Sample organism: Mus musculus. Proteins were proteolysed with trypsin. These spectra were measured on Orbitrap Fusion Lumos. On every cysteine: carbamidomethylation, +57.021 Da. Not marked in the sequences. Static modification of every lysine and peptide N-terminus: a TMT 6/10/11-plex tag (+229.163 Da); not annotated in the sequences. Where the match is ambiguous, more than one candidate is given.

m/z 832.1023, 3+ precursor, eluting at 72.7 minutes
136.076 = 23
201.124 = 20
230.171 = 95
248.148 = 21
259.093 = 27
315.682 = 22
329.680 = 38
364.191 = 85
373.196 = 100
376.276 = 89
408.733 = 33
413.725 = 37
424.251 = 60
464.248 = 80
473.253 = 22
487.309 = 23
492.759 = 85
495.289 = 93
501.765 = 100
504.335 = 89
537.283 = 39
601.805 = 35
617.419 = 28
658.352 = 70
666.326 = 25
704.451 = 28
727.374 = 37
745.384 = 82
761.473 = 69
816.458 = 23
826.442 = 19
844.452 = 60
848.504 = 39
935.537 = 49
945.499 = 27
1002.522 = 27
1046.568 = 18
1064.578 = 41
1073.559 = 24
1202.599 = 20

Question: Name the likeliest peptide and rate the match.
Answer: GHAYSVTGAEEVESSGSLQK
How sure: very high, 99%

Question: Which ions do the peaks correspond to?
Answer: imm(Y) 136.076; internal-VT 201.124; tag ion 230.171; b3++ 248.148; internal-EE 259.093; b4++ 329.680; b5-H2O++ 364.191; b5++ 373.196; y1 376.276; b6-H2O++ 413.725; b2 424.251; b7-H2O++ 464.248; b7++ 473.253; y2-NH3 487.309; b8-H2O++ 492.759; b3 495.289; b8++ 501.765; y2 504.335; b9++ 537.283; b10++ 601.805; y3 617.419; b4 658.352; b11++ 666.326; y4 704.451; b5-H2O 727.374; b5 745.384; y5 761.473; a6 816.458; b6-H2O 826.442; b6 844.452; y6 848.504; y7 935.537; b7 945.499; b8 1002.522; y8-H2O 1046.568; y8 1064.578; b9 1073.559; b10 1202.599

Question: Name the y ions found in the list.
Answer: y1, y2, y3, y4, y5, y6, y7 and y8.

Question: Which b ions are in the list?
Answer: b2, b3, b4, b5, b6, b7, b8, b9, b10 and b11.